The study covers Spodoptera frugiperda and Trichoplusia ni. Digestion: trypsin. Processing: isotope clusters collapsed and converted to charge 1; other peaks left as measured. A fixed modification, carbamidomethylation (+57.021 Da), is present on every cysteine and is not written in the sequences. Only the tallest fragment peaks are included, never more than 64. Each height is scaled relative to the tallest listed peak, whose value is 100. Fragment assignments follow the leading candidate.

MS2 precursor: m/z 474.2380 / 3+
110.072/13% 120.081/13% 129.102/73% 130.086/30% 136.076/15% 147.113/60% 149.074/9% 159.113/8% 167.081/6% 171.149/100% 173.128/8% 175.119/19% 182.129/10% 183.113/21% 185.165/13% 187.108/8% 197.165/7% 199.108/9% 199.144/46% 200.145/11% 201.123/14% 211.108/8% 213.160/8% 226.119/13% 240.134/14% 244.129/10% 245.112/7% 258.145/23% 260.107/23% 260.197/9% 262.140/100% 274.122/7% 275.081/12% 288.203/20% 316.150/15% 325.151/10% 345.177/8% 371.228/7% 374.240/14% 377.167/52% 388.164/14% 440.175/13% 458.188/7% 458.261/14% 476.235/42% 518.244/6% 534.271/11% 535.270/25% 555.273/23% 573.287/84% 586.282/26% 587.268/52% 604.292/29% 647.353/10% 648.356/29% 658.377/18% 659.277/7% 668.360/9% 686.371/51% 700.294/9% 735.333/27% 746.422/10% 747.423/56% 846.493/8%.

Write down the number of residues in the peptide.
It has 12 residues.

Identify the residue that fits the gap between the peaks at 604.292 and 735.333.
The step is 131.041; methionine (M) has residue mass 131.040 and matches it.

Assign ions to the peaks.
mz,ion
147.113,y1
262.140,y2
377.167,y3
476.235,y4
604.292,y5
735.333,y6
258.145,b2
345.177,b3
458.261,b4
573.287,b5
686.371,b6
129.102,y1-H2O
130.086,y1-NH3
244.129,y2-H2O
245.112,y2-NH3
586.282,y5-H2O
587.268,y5-NH3
240.134,b2-H2O
555.273,b5-H2O
668.360,b6-H2O
658.377,a6
173.128,int. SL-CO
183.113,int. SL-H2O
201.123,int. SL
260.107,int. MQ
316.150,int. SLD
458.188,int. QVDD

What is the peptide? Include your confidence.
{"KESLDIMQVDDK": "confident"}

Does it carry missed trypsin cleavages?
Count: 1. Location: after K1.